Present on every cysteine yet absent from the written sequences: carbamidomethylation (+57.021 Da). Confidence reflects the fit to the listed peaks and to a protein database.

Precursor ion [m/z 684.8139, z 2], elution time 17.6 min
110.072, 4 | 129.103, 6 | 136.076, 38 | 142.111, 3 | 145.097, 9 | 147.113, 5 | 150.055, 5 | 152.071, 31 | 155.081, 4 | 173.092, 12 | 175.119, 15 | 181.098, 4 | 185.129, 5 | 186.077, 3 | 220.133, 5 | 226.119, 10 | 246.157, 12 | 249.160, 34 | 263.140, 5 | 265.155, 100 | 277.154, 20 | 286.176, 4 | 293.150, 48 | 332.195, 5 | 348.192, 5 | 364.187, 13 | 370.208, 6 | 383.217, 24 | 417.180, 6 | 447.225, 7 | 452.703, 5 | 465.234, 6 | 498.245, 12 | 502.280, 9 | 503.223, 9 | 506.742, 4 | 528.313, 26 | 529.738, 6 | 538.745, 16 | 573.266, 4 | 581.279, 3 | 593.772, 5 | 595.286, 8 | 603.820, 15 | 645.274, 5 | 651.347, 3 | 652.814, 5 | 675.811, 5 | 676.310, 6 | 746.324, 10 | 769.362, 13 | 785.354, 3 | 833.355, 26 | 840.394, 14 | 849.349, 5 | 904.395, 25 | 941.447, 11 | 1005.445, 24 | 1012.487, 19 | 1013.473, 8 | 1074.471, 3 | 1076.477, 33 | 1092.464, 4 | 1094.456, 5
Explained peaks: Imm-H 110.072, Imm-Y 136.076, y1 175.119, y2 246.157, a2 249.160, b2 277.154, internal LAT 286.176, b3 348.192, y3 383.217, y4 498.245, prec-H2O²⁺ 675.811, prec-NH3²⁺ 676.310, y7 849.349, y10-H2O 1074.471, y10 1092.464
Putative peptide: YLATASTM[+31.9898]DHAR
Match probability: 85%
Other candidates: something unlisted - 15%
Modifications: dioxidation on M8
Matched intensity: 24%
Taxon: Mus musculus
Neutral mass: 1367.613 Da
Residues whose order the peaks leave open: Y1-L2, T4-A5, S6-M8

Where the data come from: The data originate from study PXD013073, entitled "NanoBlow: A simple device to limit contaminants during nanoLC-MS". The sample analysed here came from Mus musculus. Recorded for this sample: material: brain tryptic digest; dose: 100 ng peptide injected. Cleavage enzyme: trypsin. Instrument used: Q Exactive. Fragmentation used: HCD.